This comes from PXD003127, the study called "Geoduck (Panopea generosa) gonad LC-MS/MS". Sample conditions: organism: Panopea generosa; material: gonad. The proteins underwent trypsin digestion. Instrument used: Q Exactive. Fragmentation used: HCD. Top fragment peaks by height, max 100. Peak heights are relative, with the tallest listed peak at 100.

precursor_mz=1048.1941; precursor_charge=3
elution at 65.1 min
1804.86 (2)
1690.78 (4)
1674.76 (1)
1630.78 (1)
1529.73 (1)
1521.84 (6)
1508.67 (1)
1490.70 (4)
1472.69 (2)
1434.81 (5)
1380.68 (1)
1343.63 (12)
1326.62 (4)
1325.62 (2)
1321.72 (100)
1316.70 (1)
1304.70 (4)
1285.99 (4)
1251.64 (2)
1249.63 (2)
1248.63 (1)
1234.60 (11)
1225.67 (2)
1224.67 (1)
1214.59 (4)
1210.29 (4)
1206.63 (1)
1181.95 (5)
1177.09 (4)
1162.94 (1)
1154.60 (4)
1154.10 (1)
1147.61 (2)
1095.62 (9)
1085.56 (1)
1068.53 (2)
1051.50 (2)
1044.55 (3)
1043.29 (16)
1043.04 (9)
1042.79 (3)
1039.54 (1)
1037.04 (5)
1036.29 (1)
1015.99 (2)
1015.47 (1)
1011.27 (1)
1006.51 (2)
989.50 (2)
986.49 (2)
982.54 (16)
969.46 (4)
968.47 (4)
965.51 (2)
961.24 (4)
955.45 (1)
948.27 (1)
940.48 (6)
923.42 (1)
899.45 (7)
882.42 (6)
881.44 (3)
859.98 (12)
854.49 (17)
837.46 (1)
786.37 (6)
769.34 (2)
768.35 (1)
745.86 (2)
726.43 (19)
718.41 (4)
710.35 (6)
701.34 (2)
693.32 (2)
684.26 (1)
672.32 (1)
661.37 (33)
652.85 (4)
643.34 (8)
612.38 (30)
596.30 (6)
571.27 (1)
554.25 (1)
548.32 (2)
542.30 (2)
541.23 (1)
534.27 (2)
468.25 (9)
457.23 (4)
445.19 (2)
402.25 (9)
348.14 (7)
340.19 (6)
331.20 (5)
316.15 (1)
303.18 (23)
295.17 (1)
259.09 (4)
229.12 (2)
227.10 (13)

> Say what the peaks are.
227.10	internal PE
229.12	b2
303.18	y2
316.15	internal SID
340.19	internal LPE
402.25	y3
445.19	internal SIDE
457.23	b4
468.25	internal PELQ
548.32	y9++
554.25	b5-NH3
571.27	b5
596.30	internal PELQQ
612.38	y5
652.85	y11-NH3++
661.37	y11++
710.35	internal PELQQN
726.43	y6
768.35	b8-H2O
769.34	b8-NH3
786.37	b8
837.46	y7-NH3
854.49	y7
881.44	b9-H2O
882.42	b9-NH3
899.45	b9
968.47	b10-H2O
982.54	y8
986.49	b10
1095.62	y9
1214.59	b12
1224.67	y10
1225.67	y10 isotope
1304.70	y11-NH3
1321.72	y11
1325.62	b13-H2O
1326.62	b13-NH3
1343.63	b13
1434.81	y12
1472.69	b14-H2O
1490.70	b14
1521.84	y13
1690.78	b16-H2O

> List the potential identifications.
LDLDNSGALSIDEFMSLPELQQNPLVQR
Confidence in the match: very high, 99%

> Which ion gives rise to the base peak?
Ion y11 is the peak at m/z 1321.72: the last 11 residues (PELQQNPLVQR), charge 1+.

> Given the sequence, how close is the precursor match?
A theoretical m/z of 1048.1957 puts the error at -1.5 ppm.

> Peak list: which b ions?
b2, b4, b5, b8, b9, b10, b12, b13 and b14.

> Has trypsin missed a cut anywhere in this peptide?
No missed sites.